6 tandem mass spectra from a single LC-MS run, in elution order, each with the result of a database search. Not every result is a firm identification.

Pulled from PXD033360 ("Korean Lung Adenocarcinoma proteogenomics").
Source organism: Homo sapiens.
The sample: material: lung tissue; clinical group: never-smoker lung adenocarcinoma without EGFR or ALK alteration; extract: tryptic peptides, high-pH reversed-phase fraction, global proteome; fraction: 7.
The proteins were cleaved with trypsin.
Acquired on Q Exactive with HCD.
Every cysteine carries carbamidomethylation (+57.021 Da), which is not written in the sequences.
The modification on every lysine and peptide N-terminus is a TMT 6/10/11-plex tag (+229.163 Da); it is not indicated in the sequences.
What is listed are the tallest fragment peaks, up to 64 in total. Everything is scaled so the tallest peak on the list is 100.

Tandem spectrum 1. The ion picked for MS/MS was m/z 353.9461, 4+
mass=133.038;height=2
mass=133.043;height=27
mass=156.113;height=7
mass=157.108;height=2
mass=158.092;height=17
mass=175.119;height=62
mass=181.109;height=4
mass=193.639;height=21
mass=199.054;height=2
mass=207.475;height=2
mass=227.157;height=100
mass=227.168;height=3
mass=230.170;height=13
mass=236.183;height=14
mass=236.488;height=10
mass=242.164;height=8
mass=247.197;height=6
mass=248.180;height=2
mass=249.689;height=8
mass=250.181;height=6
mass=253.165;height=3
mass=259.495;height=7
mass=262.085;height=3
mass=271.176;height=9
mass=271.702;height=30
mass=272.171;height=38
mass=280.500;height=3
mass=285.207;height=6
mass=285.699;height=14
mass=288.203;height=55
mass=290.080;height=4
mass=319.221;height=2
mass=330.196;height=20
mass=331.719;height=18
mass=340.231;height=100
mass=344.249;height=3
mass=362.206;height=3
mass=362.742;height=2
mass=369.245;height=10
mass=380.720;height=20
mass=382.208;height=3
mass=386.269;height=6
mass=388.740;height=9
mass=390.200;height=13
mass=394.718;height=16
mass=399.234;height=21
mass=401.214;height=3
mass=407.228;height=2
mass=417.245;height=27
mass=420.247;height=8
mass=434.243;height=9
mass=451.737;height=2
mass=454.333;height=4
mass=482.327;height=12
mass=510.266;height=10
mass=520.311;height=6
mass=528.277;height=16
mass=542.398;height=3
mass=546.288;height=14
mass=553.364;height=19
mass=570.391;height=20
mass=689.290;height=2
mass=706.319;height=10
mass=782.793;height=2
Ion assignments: y1 at 175.119; y2 at 288.203; Imm-C(cam) at 133.043; y3 at 417.245; b1 2+ at 193.639; y3-H2O at 399.234; b3 at 570.391; b3-NH3 at 553.364; y1-NH3 at 158.092; y4-H2O at 528.277; y4 at 546.288; b3 2+ at 285.699; cleaved tag at 230.170; b2-NH3 at 482.327; b4 3+ at 236.488; y5 at 706.319; y2-NH3 at 271.176; b5 2+ at 434.243; b2 2+ at 250.181; b1 at 386.269; a3 at 542.398; y1-H2O at 157.108; y5-NH3 at 689.290
Peptide call: RLAHCEELR, 0.99
Mass error: -0.3 ppm
Explained intensity: 44%
Bond coverage: 8 of 8
Precursor neutral mass: 1411.755 Da

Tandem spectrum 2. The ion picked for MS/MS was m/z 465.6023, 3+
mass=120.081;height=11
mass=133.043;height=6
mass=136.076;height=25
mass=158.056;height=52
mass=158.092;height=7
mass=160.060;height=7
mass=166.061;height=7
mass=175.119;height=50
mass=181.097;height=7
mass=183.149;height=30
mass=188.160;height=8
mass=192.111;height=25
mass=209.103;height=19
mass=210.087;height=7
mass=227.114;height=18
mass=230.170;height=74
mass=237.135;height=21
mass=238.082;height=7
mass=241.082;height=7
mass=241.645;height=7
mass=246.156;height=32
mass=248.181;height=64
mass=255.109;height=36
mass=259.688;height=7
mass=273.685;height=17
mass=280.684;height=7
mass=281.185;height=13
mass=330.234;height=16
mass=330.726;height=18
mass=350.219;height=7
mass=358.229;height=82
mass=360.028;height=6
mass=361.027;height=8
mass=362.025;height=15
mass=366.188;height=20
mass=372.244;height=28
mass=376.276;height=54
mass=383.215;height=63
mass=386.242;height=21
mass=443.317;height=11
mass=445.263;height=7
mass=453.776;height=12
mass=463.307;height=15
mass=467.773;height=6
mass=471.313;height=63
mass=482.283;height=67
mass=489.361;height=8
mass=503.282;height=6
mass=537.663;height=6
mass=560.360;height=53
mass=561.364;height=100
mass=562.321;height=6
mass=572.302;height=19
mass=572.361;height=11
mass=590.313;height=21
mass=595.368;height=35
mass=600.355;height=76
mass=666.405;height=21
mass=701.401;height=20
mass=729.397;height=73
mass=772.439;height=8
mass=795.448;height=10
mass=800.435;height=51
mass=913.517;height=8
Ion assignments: b1 at 358.229; b3 at 600.355; cleaved tag at 230.170; b4 at 729.397; y4 at 482.283; b2 at 471.313; y3 at 383.215; b5 at 800.435; y1 at 175.119; y5 at 595.368; y2 at 246.156; y3 2+ at 192.111; y6 at 666.405; int(VH) at 237.135; a4 at 701.401; y3-NH3 at 366.188; int(HA) at 209.103; a1 at 330.234; a3 at 572.361; a2 at 443.317; y7 at 795.448; b6 at 913.517; a5 at 772.439; y1-NH3 at 158.092; int(LVH) at 350.219; y4 2+ at 241.645
Peptide call: QLEEALVHAR, 0.99
Mass error: -2.1 ppm
Explained intensity: 54%
Bond coverage: 9 of 9
Precursor neutral mass: 1393.785 Da

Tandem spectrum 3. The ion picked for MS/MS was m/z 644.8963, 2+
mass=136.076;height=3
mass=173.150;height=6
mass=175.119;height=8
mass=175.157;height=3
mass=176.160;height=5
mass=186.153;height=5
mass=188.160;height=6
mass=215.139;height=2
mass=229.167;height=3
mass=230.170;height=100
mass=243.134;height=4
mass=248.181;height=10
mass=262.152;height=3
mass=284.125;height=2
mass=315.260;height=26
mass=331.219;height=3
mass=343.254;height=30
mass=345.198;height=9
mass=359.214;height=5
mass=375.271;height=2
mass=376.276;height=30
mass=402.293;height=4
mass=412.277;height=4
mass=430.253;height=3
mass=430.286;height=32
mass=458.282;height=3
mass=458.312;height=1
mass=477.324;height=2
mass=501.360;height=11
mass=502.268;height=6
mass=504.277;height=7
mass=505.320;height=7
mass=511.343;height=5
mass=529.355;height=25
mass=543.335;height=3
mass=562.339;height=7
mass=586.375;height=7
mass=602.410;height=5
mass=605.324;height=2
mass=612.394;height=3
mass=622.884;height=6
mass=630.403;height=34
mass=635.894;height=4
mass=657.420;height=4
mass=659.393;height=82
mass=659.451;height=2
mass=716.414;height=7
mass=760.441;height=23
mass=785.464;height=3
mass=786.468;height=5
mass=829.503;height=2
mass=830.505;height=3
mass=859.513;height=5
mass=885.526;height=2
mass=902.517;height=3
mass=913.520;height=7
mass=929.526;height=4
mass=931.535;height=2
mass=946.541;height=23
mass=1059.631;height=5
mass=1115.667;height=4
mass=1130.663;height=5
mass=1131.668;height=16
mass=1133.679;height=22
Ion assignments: cleaved tag at 230.170; y4 at 659.393; b4 at 630.403; b2 at 430.286; y1 at 376.276; b1 at 343.254; a1 at 315.260; b3 at 529.355; y7 at 946.541; y5 at 760.441; a3 at 501.360; y3 at 562.339; y2 at 505.320; b7 at 913.520; b3-H2O at 511.343; y6 at 859.513; a4 at 602.410; a2 at 402.293; precursor-H2O 2+ at 635.894; b2-H2O at 412.277; b4-H2O at 612.394; y6 2+ at 430.253; int(PGE) at 284.125; a7 at 885.526
Peptide call: ISVTPGEK, 0.50 or LSVTPGEK, 0.50
Mass alone cannot separate the I and L versions.
Precursor neutral mass: 1287.778 Da

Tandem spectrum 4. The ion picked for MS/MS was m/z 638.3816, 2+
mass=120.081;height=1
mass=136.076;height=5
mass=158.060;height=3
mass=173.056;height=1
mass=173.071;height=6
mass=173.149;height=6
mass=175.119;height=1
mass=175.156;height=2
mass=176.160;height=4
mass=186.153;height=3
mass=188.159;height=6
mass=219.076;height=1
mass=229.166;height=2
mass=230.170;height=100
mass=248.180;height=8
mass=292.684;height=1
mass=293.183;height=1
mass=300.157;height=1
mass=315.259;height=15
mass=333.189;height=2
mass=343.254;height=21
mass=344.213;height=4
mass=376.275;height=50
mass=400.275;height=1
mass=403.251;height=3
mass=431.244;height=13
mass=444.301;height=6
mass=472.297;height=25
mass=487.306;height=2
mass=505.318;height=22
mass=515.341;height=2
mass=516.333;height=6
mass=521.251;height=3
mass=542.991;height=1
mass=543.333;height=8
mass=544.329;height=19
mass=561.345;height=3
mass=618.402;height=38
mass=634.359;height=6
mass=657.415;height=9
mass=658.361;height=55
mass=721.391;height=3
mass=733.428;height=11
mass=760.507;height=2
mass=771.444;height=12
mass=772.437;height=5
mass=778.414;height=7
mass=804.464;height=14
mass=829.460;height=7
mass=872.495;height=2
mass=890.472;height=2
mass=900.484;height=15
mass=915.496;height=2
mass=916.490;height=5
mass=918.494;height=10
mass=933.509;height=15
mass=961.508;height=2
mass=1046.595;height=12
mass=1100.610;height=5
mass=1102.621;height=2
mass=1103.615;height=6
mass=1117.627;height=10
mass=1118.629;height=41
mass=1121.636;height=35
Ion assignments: cleaved tag at 230.170; b4 at 658.361; y1 at 376.275; y3 at 618.402; b2 at 472.297; y2 at 505.318; b1 at 343.254; b6 at 900.484; a1 at 315.259; y6 at 933.509; y5 at 804.464; b5 at 771.444; y4 at 733.428; b3 at 543.333; a2 at 444.301; y6-NH3 at 916.490; y2-H2O at 487.306; a6 at 872.495; y6-H2O at 915.496; a3 at 515.341; int(ADL) at 300.157
Peptide call: LEADLEK, 0.90 or IEADIEK, 0.05
Mass alone cannot separate the I and L versions.
Mass error: -0.1 ppm
Explained intensity: 61%
Bond coverage: 6 of 6
Precursor neutral mass: 1274.749 Da

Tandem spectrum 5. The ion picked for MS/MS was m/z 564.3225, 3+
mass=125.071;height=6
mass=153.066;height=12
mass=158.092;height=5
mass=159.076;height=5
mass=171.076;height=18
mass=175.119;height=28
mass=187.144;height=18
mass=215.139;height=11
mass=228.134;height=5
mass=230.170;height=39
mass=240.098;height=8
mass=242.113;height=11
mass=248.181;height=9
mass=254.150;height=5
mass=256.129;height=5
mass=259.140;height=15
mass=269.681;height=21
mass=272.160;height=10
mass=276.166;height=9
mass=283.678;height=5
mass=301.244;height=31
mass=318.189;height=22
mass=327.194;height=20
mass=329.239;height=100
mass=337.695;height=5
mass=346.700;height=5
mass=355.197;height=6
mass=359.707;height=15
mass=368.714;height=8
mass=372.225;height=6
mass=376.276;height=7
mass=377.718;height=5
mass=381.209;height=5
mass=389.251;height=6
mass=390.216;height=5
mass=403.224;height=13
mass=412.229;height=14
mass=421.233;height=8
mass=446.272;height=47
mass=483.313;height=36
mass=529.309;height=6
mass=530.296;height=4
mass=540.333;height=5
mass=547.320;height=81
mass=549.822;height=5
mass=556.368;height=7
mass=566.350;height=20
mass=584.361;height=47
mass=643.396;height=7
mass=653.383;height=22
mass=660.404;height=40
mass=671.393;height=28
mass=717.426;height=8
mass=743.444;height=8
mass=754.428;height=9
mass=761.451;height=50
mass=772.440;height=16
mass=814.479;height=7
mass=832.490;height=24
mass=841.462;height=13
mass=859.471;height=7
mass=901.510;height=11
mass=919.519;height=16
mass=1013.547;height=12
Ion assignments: b1 at 329.239; y5 at 547.320; y7 at 761.451; b4 at 584.361; y4 at 446.272; y6 at 660.404; cleaved tag at 230.170; b3 at 483.313; a1 at 301.244; b5 at 671.393; y1 at 175.119; y8 at 832.490; b5-H2O at 653.383; b4-H2O at 566.350; int(TL-CO) at 187.144; y9 at 919.519; b6 at 772.440; y2-NH3 at 259.140; b7-H2O at 841.462; b9-H2O at 1013.547; int(TL) at 215.139; y9-H2O at 901.510; int(LTG) at 272.160; y2 at 276.166; b6-H2O at 754.428; y7-H2O at 743.444; b7 at 859.471; a4 at 556.368; a5 at 643.396; y8-H2O at 814.479; y3 at 389.251; y3-NH3 at 372.225; y5-H2O at 529.309; y1-NH3 at 158.092; int(LTG-H2O) at 254.150; int(GT) at 159.076; int(PGT) at 256.129; y5-NH3 at 530.296
Peptide call: VPGTSTSATLTGLTR, 0.99
Mass error: -0.4 ppm
Explained intensity: 76%
Bond coverage: 13 of 14
Precursor neutral mass: 1689.946 Da

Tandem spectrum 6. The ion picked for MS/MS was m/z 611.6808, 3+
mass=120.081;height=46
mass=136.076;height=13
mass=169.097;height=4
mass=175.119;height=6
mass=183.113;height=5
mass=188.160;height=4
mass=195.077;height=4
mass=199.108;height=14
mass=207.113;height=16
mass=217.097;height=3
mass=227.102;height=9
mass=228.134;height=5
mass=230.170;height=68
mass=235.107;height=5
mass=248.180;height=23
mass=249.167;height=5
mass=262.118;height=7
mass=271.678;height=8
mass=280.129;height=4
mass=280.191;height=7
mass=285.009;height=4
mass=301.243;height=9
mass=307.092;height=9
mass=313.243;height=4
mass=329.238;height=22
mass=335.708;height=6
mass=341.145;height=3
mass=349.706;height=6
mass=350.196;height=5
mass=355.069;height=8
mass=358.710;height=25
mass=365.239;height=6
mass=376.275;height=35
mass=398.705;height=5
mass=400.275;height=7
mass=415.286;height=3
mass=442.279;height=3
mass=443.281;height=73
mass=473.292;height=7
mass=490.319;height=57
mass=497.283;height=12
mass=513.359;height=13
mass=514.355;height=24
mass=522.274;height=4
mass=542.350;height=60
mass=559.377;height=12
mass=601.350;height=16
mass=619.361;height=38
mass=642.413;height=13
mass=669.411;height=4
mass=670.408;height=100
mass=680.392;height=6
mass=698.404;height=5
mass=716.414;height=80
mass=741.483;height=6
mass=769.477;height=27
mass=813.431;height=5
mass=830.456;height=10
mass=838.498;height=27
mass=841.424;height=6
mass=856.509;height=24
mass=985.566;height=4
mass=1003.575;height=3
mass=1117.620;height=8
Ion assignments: b4 at 670.408; y4 at 716.414; b2 at 443.281; cleaved tag at 230.170; b3 at 542.350; y2 at 490.319; Imm-F at 120.081; y3 at 619.361; y1 at 376.275; b6-H2O at 838.498; b5 at 769.477; y4 2+ at 358.710; a3 at 514.355; b6 at 856.509; b1 at 329.238; int(SF-CO) at 207.113; y3-H2O at 601.350; int(PE-CO) at 199.108; a4 at 642.413; y5 at 830.456; a1 at 301.243; int(PE) at 227.102; b8 at 1117.620; y2-NH3 at 473.292; int(FN) at 262.118; y4-H2O 2+ at 349.706; a5 at 741.483; y4-H2O at 698.404; int(VQ) at 228.134; int(SF) at 235.107; y5-NH3 at 813.431; y4-NH3 2+ at 350.196; b7-H2O at 985.566; int(SF-H2O) at 217.097; a2 at 415.286; int(NPE) at 341.145; b7 at 1003.575
Peptide call: VNVQVSFNPENK, 0.99
Mass error: +0.4 ppm
Explained intensity: 82%
Bond coverage: 11 of 11
Precursor neutral mass: 1832.021 Da